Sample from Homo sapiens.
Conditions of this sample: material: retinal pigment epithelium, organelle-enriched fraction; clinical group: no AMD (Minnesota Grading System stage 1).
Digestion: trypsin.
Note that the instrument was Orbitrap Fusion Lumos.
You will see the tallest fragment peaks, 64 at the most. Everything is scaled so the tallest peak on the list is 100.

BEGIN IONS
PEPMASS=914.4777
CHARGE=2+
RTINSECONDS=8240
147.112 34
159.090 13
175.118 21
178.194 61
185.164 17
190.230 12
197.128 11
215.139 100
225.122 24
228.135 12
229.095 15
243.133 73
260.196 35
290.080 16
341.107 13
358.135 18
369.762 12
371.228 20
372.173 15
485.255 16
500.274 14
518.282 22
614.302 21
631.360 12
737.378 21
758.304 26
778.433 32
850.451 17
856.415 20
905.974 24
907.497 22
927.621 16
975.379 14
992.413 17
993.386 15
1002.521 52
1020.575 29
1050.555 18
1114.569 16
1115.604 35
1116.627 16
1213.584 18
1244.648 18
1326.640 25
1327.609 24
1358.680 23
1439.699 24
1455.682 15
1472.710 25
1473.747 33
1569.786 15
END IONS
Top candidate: ELINNELSHFLEEIK, 0.99
Formula: C82H130N20O27
Precursor mass error: -0.3 ppm
Intensity explained: 49%
Protein: Protein S100-B (S100B, P04271)
Position in protein: 35-49
Protein's organism: Homo sapiens
Residues whose order the peaks leave open: E1-L2, I3-N4, S8-H9
Explained peaks: 147.112 (y1); 215.139 (a2); 225.122 (b2-H2O); 228.135 (internal IN); 229.095 (internal NN); 243.133 (b2); 260.196 (y2); 358.135 (internal NNE); 371.228 (y3-H2O); 372.173 (internal LEE); 485.255 (internal LEEI); 500.274 (y4-H2O); 518.282 (y4); 631.360 (y5); 778.433 (y6); 1002.521 (y8); 1115.604 (y9); 1244.648 (y10); 1358.680 (y11); 1439.699 (b12)